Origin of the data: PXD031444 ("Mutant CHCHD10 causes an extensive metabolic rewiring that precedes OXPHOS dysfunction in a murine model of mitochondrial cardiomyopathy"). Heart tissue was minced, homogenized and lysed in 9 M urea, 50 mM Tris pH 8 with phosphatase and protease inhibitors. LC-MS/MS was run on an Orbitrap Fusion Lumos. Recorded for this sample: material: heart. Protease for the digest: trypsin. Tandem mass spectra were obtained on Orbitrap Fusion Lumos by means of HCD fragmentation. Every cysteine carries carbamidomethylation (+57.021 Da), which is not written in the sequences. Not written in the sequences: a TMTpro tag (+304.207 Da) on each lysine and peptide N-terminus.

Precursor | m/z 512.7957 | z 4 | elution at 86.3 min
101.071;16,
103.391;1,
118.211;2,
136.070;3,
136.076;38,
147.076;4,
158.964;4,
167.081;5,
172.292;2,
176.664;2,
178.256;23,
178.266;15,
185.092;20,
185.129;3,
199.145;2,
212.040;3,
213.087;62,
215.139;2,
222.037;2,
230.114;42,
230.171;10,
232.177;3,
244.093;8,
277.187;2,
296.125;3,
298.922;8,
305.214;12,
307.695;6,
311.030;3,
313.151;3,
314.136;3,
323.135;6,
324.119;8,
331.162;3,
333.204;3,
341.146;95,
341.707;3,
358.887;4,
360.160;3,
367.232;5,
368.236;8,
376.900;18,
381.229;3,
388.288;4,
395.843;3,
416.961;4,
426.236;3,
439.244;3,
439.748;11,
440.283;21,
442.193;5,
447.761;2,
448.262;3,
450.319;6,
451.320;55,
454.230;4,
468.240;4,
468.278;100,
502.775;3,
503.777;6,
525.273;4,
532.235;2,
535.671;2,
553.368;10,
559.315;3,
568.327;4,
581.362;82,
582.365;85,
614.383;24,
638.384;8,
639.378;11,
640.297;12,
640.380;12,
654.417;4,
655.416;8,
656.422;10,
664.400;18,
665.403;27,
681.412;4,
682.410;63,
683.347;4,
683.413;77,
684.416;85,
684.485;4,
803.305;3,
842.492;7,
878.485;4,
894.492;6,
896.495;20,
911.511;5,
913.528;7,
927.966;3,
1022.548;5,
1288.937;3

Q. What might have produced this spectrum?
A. YITPDQLADLYK [99%]

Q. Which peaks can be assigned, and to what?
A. 468.278 b1, 341.146 int(PDQ), 581.362 b2, 682.410 b3, 451.320 y1, 136.076 immonium Y, 614.383 y2, 440.283 a1, 664.400 b3-H2O, 101.071 immonium Q, 305.214 tag ion, 640.297 int(PDQLAD), 553.368 a2, 913.528 y5, 842.492 y4, 307.695 y2^2+, 894.492 b5, 442.193 int(TPDQ), 1022.548 b6, 654.417 a3, 454.230 int(PDQL), 448.262 y5-H2O^2+, 296.125 int(TPD-H2O), 314.136 int(TPD)

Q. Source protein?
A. Alpha-enolase (Eno1, P17182), residues 270 to 281.

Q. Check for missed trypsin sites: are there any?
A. The peptide contains none.

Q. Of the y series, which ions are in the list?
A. y1, y2, y4 and y5.

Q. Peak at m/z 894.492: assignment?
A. m/z 894.492 = b5; the first 5 residues (YITPD), charge 1+.